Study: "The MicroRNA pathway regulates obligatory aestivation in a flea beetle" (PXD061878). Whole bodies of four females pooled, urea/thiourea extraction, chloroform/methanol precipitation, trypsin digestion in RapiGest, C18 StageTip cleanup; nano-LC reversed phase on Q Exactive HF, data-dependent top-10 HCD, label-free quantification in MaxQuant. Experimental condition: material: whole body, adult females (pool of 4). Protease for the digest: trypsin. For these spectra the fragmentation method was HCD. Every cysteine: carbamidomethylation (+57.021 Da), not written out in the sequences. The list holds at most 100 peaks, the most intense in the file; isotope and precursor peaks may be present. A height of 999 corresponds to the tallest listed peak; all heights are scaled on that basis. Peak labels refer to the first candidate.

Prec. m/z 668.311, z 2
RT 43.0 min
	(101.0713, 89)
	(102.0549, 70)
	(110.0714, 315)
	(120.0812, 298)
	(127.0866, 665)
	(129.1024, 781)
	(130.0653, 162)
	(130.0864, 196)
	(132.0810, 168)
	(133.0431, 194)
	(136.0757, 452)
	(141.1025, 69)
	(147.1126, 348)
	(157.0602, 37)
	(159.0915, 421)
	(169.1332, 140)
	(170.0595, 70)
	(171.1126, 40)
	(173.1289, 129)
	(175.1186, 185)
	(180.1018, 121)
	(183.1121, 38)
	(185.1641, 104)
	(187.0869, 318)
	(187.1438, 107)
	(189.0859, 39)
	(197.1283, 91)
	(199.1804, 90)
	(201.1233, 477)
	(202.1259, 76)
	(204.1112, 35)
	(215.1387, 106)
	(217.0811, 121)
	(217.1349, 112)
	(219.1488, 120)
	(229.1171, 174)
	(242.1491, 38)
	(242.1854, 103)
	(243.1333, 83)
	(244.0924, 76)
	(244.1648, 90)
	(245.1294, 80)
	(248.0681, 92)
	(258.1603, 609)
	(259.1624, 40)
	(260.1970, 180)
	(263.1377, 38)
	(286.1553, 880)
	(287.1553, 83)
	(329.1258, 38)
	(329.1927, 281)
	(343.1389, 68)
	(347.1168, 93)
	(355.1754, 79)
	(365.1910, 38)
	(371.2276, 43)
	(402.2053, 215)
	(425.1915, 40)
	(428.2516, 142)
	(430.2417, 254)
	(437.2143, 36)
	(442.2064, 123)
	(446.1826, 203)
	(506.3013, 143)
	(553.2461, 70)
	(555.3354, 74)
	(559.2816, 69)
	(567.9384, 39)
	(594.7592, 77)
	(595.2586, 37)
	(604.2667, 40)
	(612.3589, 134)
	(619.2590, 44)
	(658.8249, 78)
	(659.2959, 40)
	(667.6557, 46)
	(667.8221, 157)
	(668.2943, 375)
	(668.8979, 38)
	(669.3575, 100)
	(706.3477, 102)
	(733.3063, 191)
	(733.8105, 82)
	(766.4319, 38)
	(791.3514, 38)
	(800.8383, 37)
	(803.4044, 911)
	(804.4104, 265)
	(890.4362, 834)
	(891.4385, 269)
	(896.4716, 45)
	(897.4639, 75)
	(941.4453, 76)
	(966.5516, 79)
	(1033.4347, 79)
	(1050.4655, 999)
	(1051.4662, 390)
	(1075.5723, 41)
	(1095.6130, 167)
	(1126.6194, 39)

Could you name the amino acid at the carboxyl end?
R (arginine).

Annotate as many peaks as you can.
  175.1186 y1 +R
  329.1927 y3 +PG
  430.2417 y4 +T
  559.2816 y5 +E
  706.3477 y6 +F
  803.4044 y7 +P
  402.2053 y7 2+
  890.4362 y8 +S
  1050.4655 y9 +C
  286.1553 b2 +VW
  446.1826 b3 +C
  1033.4347 y9-NH3
  258.1603 a2
  217.1349 PF-CO internal
  245.1294 PF internal
  248.0681 CS internal
  347.1168 WC internal
  102.0549 imm(E)
  120.0812 imm(F)
  133.0431 imm(C(cam))
  159.0915 imm(W)
  259.1624 a2 isotope
  804.4104 y7 isotope
  891.4385 y8 isotope
  1051.4662 y9 isotope

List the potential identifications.
#1 VWCSPFETPGR, almost certain